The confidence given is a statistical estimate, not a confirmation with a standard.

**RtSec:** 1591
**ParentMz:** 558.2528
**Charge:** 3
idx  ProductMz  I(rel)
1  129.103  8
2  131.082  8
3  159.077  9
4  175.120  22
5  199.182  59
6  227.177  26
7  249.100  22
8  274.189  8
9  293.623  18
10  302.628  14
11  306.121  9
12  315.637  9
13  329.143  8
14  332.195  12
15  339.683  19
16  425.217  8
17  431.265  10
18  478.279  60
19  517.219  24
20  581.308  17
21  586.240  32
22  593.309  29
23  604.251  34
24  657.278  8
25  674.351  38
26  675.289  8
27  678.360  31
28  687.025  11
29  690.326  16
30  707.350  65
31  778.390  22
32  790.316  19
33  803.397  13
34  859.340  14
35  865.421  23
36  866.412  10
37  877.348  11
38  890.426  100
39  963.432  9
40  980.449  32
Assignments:
- 707.350: y6
- 478.279: y4
- 604.251: b6-H2O
- 980.449: y9
- 593.309: y5
- 517.219: b5-H2O
- 865.421: y8
- 249.100: b2-H2O
- 778.390: y7
- 175.120: y1
- 790.316: b8-H2O
- 690.326: y6-NH3
- 302.628: b6-H2O(2+)
- 877.348: b9-H2O
- 306.121: b3-H2O
- 159.077: internal SA
- 131.082: internal SA-CO
- 274.189: y2
- 675.289: b7-H2O
Sequence: (ac)-HSGPNSADSANDGFVR (99%)
Elemental formula: C68H101N23O27
Error: +7.7 ppm
Bonds covered: 8 of 15
From protein: Heterogeneous nuclear ribonucleoprotein F (HNRNPF, P52597)
Protein positions: 99-114
Taxon: Homo sapiens
Measured neutral mass: 1671.737 Da
Residues the ladder does not order: H1-A7, G13-F14

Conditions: The sample was obtained from Homo sapiens. For digestion, trypsin was used. Precursor fragmentation: HCD.